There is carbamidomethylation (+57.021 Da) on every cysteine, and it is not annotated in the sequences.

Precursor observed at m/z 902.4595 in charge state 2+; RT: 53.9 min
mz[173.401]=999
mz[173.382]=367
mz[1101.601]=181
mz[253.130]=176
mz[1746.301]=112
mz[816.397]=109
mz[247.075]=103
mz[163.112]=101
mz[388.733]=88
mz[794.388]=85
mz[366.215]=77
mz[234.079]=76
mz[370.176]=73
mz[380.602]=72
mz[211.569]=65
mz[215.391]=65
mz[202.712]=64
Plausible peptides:
* DMVTQQLGTFLGFIPH | 0.90
PTMs: none; Mass error: +1.1 ppm; Organism: Ferrimicrobium acidiphilum; Precursor neutral mass: 1802.904 Da; Peptide ends: one end was not made by the enzyme
Labelled peaks:
247.075: b(2)
253.130: y(2)
366.215: y(3)
816.397: b(7)
1101.601: y(10)

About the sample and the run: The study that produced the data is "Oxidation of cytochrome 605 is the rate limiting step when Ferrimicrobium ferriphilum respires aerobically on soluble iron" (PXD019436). Source species: Ferrimicrobium acidiphilum DSM 19497. Sample details: run type: fraction series; strain: DSM 19497; material: cells; fraction: basic reverse phase fraction 06. The peptides result from digestion with trypsin. Fragmentation was carried out by HCD, with Orbitrap Fusion as the instrument.